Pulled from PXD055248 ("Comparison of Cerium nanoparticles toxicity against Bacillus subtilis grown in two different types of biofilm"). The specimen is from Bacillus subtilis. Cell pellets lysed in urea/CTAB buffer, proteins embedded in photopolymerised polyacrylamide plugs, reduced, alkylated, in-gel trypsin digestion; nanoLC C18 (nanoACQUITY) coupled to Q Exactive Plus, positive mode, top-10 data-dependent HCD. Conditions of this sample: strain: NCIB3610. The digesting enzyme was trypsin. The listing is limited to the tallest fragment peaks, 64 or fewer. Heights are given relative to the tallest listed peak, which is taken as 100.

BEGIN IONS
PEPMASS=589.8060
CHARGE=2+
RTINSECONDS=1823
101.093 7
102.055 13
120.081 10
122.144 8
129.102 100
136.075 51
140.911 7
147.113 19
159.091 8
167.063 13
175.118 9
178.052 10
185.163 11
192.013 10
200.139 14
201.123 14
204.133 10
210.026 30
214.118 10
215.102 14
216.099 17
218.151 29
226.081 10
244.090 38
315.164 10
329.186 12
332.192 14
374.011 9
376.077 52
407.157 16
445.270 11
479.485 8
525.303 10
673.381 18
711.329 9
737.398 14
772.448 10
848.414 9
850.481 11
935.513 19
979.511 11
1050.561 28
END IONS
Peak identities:
147.113	y1 +K
204.133	y2 +G
332.192	y3 +Q
445.270	y4 +I
673.381	y6 +LD
772.448	y7 +V
935.513	y8 +Y
244.090	b2 +NE
407.157	b3 +Y
129.102	y1-18
315.164	y3-17
226.081	b2-18
216.099	a2
102.055	imm. E
136.075	imm. Y
Top hit: NEYVLDIQGK [near certain, 99%]
Calculated monoisotopic mass: 1177.5979 Da; Share of listed intensity explained: 48%; Bond coverage: 7 of 9; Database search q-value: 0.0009; Protein match: Aspartate--tRNA(Asp/Asn) ligase (aspS, O32038); Measured neutral mass: 1177.597 Da; Stretches of unproven order: N1-E2, L5-D6